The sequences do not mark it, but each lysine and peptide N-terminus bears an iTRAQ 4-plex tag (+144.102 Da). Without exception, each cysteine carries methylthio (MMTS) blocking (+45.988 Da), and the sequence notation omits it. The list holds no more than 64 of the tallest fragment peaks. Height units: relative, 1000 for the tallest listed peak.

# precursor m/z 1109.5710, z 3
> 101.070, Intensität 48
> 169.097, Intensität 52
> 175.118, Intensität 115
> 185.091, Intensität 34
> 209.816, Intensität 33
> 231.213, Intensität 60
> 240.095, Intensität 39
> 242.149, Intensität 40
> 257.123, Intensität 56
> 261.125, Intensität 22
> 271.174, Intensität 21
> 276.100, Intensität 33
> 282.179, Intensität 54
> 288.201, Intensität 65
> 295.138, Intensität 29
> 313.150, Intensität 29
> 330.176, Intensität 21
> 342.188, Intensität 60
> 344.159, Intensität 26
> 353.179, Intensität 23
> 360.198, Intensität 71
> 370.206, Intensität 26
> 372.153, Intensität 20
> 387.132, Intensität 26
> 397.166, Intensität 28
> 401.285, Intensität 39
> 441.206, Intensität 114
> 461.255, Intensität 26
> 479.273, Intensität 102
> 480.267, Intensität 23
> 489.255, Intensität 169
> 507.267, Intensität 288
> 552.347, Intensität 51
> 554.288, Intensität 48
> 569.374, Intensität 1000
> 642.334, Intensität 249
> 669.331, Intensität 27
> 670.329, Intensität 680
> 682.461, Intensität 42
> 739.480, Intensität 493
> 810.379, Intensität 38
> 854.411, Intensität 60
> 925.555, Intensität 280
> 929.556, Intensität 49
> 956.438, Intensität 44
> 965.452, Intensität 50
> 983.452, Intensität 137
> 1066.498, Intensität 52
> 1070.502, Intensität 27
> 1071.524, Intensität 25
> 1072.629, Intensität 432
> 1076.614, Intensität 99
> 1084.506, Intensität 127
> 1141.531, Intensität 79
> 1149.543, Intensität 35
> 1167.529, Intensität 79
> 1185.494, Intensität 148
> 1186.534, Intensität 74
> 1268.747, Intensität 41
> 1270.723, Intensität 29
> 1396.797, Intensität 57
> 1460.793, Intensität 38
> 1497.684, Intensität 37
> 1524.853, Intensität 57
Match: AGSFYPSETTPSQQLQQM[Oxidation]IFWGIPALLR (confident, 99%)
PTMs: oxidation on M18
Chemical formula: C150[13C]3H232N37[15N]O43S
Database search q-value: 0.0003
Precursor neutral mass: 3325.691 Da
Stretches of unproven order: A1-S3, P6-S7, T10-Q13, Q14-Q16, Q17-I19, P24-A25
Assigned peaks: 175.118 y_1, 288.201 y_2, 401.285 y_3, 569.374 y_5, 682.461 y_6, 739.480 y_7, 925.555 y_8, 1072.629 y_9, 1460.793 y_12, 360.198 b_3, 507.267 b_4, 670.329 b_5, 854.411 b_7, 983.452 b_8, 1084.506 b_9, 1497.684 b_13, 271.174 y_2-NH3, 552.347 y_5-NH3, 1268.747 y_11-CH4SO, 1396.797 y_12-CH4SO, 1524.853 y_13-CH4SO, 342.188 b_3-H2O, 489.255 b_4-H2O, 965.452 b_8-H2O, 1066.498 b_9-H2O, 1167.529 b_10-H2O, 479.273 a_4, 642.334 a_5, 169.097 PA internal, 185.091 PS internal, 242.149 QL internal, 257.123 QQ internal, 261.125 M[Oxidation]I internal, 276.100 QM[Oxidation] internal, 282.179 IPA internal, 295.138 PSQ-H2O internal, 313.150 PSQ internal, 370.206 QQL internal, 441.206 PSQQ internal, 554.288 PSQQL internal, 101.070 imm Q

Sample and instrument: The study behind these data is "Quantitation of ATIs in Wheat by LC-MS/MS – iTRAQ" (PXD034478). The study covers Triticum aestivum and Triticum turgidum subsp. durum. Conditions of this sample: material: wholemeal flour (grain); extract: total extractable protein (50% 1-propanol, Tris-HCl, DTT), tryptic peptides; itraq mix: control cultivar (114, 116) and ATI-silenced line (115, 117). Protease for the digest: trypsin. Spectra were acquired on Q Exactive HF.